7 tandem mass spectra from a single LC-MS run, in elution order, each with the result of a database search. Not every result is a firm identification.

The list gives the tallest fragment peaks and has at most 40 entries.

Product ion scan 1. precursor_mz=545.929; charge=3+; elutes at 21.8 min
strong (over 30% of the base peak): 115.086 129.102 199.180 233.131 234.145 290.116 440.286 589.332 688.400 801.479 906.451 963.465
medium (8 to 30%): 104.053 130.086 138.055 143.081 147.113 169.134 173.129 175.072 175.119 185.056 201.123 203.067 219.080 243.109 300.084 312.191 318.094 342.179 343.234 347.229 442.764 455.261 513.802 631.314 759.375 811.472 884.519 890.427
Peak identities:
y1-H2O 129.10
y1-NH3 130.09
y1 147.11
a2 199.18
internal-DSD-H2O 300.08
internal-DSD 318.09
y3 343.23
y4 440.29
y8 906.45
y9 963.47
Top candidate: IIDSDEGPECHPPVK, strong

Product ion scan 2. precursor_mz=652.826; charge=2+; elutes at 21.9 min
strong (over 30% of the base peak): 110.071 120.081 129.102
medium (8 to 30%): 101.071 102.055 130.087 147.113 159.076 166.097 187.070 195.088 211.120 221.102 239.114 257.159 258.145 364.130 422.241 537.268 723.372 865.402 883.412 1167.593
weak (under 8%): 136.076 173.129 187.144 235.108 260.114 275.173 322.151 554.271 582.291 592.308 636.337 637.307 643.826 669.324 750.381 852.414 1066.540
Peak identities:
Q immonium 101.07
E immonium 102.06
H immonium 110.07
F immonium 120.08
y1-H2O 129.10
y1-NH3 130.09
y1 147.11
a2 211.12
b2-H2O 221.10
b2 239.11
y2-NH3 258.15
y2 275.17
b3-H2O 322.15
y3 422.24
y4 537.27
b5 582.29
y5 636.34
p-H2O++ 643.83
b6 669.32
y6 723.37
b7-H2O 750.38
y7 852.41
b8-H2O 865.40
b8 883.41
y9 1066.54
y10 1167.59
Top candidate: HTTIESVDFQK, very strong

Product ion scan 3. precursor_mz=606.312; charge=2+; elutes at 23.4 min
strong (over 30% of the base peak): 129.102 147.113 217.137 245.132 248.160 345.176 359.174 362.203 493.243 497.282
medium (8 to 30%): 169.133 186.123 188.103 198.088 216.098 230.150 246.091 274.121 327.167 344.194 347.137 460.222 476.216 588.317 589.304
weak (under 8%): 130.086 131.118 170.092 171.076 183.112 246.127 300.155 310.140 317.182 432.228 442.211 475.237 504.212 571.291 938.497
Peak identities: none
Top candidate: no peptide assigned

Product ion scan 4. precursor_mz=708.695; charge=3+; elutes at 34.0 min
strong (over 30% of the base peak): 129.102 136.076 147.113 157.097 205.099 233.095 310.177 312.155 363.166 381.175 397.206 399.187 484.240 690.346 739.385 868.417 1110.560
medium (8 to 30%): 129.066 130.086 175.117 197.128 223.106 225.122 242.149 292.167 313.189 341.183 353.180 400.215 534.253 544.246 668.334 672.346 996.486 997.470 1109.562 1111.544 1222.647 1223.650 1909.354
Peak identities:
y1 175.12
a2 205.10
b2 233.10
b5-H2O 544.25
y6 668.33
y7 739.39
y8 868.42
y9 996.49
y10 1109.56
b11-H2O 1110.56
b11-NH3 1111.54
y11 1222.65
y11 isotope 1223.65
Top candidate: TMIQ[+0.9840]SPSGVILQEAADVHAR, moderate; else TMIQSPSGVILQ[+0.9840]EAADVHAR, very weak

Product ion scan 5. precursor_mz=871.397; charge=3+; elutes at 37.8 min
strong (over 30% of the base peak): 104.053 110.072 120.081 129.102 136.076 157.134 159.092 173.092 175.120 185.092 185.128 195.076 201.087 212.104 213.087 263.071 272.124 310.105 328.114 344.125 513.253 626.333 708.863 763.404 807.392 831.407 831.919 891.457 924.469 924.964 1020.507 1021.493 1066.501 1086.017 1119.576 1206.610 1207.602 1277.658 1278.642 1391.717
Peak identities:
M immonium 104.05
H immonium 110.07
W immonium 159.09
a2 173.09
y1 175.12
b2 201.09
internal-DM[+15.9949] 263.07
internal-GVD 272.12
y4 513.25
y5 626.33
y6 763.40
y15++ 831.92
y16++ 924.96
y8 1021.49
y10 1207.60
y11 1278.64
y12 1391.72
Top candidate: AEMDM[+15.9949]VAWGVDLASVEQ[+0.9840]HINSHR, very weak; else AEM[+15.9949]DMVAWGVDLASVEQ[+0.9840]HINSHR, very weak

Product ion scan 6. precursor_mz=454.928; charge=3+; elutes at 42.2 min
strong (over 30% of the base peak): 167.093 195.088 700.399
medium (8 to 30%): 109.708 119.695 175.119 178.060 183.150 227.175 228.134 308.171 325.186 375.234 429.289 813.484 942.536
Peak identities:
a2 167.09
y1 175.12
b2 195.09
internal-IL 227.18
b3 308.17
y3 375.23
y6 700.40
y7 813.48
y8 942.54
Top candidate: GHILELLT[-18.0106]EVTR, weak; else GHILELLTE[-18.0106]VTR, very weak

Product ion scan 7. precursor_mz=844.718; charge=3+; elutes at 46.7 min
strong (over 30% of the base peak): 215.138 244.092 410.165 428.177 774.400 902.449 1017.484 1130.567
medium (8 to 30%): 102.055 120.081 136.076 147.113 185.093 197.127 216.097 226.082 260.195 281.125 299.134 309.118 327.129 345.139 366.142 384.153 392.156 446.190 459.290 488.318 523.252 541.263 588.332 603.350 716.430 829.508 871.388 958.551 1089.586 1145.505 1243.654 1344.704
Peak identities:
a1 102.06
F immonium 120.08
a2 215.14
y4 488.32
y5 603.35
y6 716.43
y7 829.51
y8 958.55
y9 1089.59
y19++ 1145.51
Top candidate: ELDEC[+57.0215]FAQANDQMEILDSLIR and a sodium ion in place of a proton (+21.982 Da), position not fixed by the fragments, weak

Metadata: The digest was prepared with trypsin. The peptide ions were fragmented by HCD; the mass spectrometer was Orbitrap Exploris 240.